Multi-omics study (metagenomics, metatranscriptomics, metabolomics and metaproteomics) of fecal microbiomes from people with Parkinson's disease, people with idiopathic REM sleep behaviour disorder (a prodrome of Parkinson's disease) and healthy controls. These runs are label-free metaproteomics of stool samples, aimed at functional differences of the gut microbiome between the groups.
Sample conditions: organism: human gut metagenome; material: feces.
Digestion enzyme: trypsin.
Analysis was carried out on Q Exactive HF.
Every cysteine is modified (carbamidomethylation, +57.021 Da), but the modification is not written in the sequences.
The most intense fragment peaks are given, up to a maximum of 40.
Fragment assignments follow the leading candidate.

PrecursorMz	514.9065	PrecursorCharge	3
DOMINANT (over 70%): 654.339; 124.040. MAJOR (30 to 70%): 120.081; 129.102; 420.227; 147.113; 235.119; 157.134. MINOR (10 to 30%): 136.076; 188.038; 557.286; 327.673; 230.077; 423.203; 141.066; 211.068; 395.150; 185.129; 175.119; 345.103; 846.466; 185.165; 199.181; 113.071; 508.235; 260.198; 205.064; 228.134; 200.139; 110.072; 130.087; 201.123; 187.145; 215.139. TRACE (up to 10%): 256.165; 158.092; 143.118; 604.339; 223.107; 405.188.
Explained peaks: 147.113 y1 +K, 260.198 y2 +I, 420.227 y3 +C, 557.286 y4 +H, 654.339 y5 +P, 327.673 y5^2, 205.064 b2 +GM[+15.9949], 129.102 y1-H2O, 130.087 y1-NH3, 141.066 b2-CH4SO, 345.103 int(NDD), 395.150 int(PHC), 508.235 int(IPHC), 110.072 Imm-H
Matches:
- GM[+15.9949]NDDLNIPHCIK	0.99
PTMs: oxidation on M2
Elemental formula: C63H103N19O22S2
Calculated mass: 1541.6966 Da
Mass error: +0.7 ppm
Explained intensity: 43%
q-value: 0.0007
Precursor neutral mass: 1541.698 Da
Order taken from the database: G1-M2, N3-I8